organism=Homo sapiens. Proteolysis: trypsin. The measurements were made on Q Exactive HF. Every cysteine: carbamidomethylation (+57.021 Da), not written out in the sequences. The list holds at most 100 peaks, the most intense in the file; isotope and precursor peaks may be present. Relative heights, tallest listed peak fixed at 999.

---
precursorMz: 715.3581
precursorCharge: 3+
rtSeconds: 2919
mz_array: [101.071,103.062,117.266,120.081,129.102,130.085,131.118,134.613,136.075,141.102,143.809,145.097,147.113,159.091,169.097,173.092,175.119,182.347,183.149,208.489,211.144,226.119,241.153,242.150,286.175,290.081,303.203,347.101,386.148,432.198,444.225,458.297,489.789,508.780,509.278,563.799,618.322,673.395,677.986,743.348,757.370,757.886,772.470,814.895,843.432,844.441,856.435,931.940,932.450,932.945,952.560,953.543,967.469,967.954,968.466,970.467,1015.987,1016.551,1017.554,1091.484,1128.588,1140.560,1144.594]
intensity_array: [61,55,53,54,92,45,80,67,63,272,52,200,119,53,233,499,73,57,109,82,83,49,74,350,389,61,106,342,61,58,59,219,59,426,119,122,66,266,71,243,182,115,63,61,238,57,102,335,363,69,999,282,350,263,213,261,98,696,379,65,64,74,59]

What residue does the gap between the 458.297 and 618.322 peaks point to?
That is a gap of 160.025, so it matches cysteine (C) with carbamidomethylation (residue mass 160.031).

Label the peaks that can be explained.
immonium Q 101.07
immonium F 120.08
y1-H2O 129.10
y1-NH3 130.09
y1 147.11
immonium W 159.09
a2 183.15
b2 211.14
int. PQC 386.15
y4 458.30
y5 618.32
y12++ 757.37
y13++ 814.90
y7 843.43
y7 iso1 844.44
y15++ 931.94
y16++ 967.47
b9-NH3 970.47
y17++ 1015.99
y9-NH3 1140.56

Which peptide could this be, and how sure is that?
* LPASFDAREQWPQCPTIK | very strong

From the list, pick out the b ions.
b2.

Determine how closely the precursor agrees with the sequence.
The error is +0.2 ppm relative to the theoretical m/z of 715.3580.

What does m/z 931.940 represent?
It is y15++ at m/z 931.940: the last 15 residues (SFDAREQWPQCPTIK), charge 2+.